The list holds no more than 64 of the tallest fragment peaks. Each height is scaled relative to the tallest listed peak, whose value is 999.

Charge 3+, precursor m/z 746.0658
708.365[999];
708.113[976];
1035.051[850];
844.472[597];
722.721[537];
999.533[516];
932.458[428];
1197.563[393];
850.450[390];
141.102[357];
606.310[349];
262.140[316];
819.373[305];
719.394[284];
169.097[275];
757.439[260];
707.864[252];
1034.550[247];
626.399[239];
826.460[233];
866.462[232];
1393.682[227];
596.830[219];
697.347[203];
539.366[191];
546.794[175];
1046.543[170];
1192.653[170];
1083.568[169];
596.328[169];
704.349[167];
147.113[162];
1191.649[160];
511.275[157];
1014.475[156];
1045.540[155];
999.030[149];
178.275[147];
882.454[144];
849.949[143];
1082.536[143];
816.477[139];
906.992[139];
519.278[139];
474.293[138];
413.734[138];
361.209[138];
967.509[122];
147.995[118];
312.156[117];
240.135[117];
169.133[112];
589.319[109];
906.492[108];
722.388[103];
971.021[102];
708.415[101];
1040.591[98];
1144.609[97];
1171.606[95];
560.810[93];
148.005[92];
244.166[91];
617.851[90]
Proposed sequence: APAGQLPRSVDVILDDDLVDK
Confidence in the match: very high, 99%
Monoisotopic mass: 2235.1747 Da; Precursor mass error: +0.4 ppm; Share of listed intensity explained: 31%; Bond coverage: 15 of 20; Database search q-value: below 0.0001; Order not shown by the fragments: G4-Q5, P7-D11
Assignments: y8 (932.458), a2 (141.102), y2 (262.140), y7 (819.373), b2 (169.097), y19++ (1034.550), b12++ 13C (596.830), b11++ (546.794), y9 13C (1046.543), b12 13C (1192.653), b12++ (596.328), y6 (704.349), y1 (147.113), b12 (1191.649), y9 (1045.540), y18++ (999.030), y15++ (849.949), y16++ 13C (906.992), y4 (474.293), y3 (361.209), b3 (240.135), y5 (589.319), y16++ (906.492), y20+++ (722.388), y10 (1144.609)

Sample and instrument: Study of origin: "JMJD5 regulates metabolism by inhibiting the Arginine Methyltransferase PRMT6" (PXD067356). The study's record names Homo sapiens and Mus musculus. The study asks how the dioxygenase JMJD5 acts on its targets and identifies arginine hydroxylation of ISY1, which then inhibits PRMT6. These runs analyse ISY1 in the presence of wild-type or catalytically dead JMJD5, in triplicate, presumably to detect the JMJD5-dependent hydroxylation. The sample: genotype: JMJD5 wild type. Peptides were generated by digestion with trypsin. The peptide ions were fragmented by HCD; the mass spectrometer was Orbitrap Fusion Lumos.